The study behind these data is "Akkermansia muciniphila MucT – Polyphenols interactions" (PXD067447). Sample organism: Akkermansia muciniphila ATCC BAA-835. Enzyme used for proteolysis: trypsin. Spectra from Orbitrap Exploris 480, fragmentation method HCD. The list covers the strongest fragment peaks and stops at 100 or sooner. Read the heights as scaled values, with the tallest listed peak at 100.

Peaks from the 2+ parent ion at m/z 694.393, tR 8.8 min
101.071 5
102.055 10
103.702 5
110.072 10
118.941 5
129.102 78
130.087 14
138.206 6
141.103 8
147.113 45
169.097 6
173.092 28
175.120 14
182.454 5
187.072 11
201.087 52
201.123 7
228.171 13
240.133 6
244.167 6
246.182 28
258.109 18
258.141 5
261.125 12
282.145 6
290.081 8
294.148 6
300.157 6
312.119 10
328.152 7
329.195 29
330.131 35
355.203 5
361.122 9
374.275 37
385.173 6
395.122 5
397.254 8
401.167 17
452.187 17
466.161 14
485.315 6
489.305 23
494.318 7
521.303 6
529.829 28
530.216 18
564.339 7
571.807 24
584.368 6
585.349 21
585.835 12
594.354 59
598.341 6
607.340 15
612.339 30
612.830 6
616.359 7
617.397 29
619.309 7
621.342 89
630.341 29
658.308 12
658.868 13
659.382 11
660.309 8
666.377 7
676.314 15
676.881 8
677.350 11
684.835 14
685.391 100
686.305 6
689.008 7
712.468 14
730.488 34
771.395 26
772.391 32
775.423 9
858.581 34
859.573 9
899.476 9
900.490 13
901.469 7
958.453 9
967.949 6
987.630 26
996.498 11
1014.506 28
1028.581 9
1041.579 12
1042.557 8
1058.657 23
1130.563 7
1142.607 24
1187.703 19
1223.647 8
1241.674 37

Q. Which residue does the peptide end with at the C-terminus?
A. Lysine (K).

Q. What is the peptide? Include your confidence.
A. AEEAEKLKDKVK
Confidence: high

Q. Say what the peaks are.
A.
m/z 147.113: y1+
m/z 246.182: y2+
m/z 374.275: y3+
m/z 489.305: y4+
m/z 617.397: y5+
m/z 730.488: y6+
m/z 858.581: y7+
m/z 987.630: y8+
m/z 494.318: y8++
m/z 1058.657: y9+
m/z 529.829: y9++
m/z 1187.703: y10+
m/z 594.354: y10++
m/z 658.868: y11++
m/z 201.087: b2+
m/z 330.131: b3+
m/z 401.167: b4+
m/z 530.216: b5+
m/z 658.308: b6+
m/z 771.395: b7+
m/z 899.476: b8+
m/z 1014.506: b9+
m/z 1142.607: b10+
m/z 571.807: b10++
m/z 1241.674: b11+
m/z 621.342: b11++
m/z 129.102: y1-H2O+
m/z 130.087: y1-NH3+
m/z 228.171: y2-H2O+
m/z 712.468: y6-H2O+
m/z 485.315: y8-H2O++
m/z 585.349: y10-H2O++
m/z 585.835: y10-NH3++
m/z 312.119: b3-H2O+
m/z 996.498: b9-H2O+
m/z 1223.647: b11-H2O+
m/z 612.339: b11-H2O++
m/z 612.830: b11-NH3++
m/z 173.092: a2+
m/z 685.391: precursor-H2O++
m/z 102.055: imm(E)

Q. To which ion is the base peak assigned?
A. m/z: 685.391 | Ion: precursor-H2O++ | Description: the whole peptide after loss of water

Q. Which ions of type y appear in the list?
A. y1, y2, y3, y4, y5, y6, y7, y8, y9, y10 and y11.